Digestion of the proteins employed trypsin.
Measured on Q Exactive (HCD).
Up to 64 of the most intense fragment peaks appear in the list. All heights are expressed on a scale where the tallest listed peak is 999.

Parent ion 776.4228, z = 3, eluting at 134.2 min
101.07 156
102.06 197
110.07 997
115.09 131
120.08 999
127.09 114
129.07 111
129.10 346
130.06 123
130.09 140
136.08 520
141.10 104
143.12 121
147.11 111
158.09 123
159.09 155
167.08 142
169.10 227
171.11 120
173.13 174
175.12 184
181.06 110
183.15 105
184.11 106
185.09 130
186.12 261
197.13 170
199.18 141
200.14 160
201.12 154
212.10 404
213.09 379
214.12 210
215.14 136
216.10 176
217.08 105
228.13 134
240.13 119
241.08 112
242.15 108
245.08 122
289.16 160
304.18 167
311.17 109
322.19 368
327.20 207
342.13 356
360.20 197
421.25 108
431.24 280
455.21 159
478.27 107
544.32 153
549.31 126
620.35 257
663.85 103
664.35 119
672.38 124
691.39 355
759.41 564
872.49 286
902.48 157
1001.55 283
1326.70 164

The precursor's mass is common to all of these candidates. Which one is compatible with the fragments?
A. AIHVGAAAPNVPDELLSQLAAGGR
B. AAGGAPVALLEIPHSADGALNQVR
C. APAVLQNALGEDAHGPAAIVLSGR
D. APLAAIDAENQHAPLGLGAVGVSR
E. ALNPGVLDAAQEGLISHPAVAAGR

A, namely AIHVGAAAPNVPDELLSQLAAGGR. Ion types: b and y; matched: 18 for A, 2 for B, 3 for C, 2 for D and 2 for E.

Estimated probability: 99%
Interpreted peaks: 175.12 [y1 +R], 289.16 [y3 +GG], 360.20 [y4 +A], 431.24 [y5 +A], 544.32 [y6 +L], 672.38 [y7 +Q], 759.41 [y8 +S], 872.49 [y9 +L], 1326.70 [y13], 663.85 [y13^2], 322.19 [b3 +AIH], 421.25 [b4 +V], 478.27 [b5 +G], 549.31 [b6 +A], 620.35 [b7 +A], 691.39 [b8 +A], 902.48 [b10 +PN], 1001.55 [b11 +V], 158.09 [y1-NH3], 304.18 [b3-H2O], 214.12 [AAA internal], 228.13 [VGA internal], 240.13 [AAP internal], 311.17 [PNV internal], 342.13 [PDE internal], 455.21 [PDEL internal], 101.07 [imm. Q], 102.06 [imm. E], 110.07 [imm. H], 664.35 [y13^2 iso1]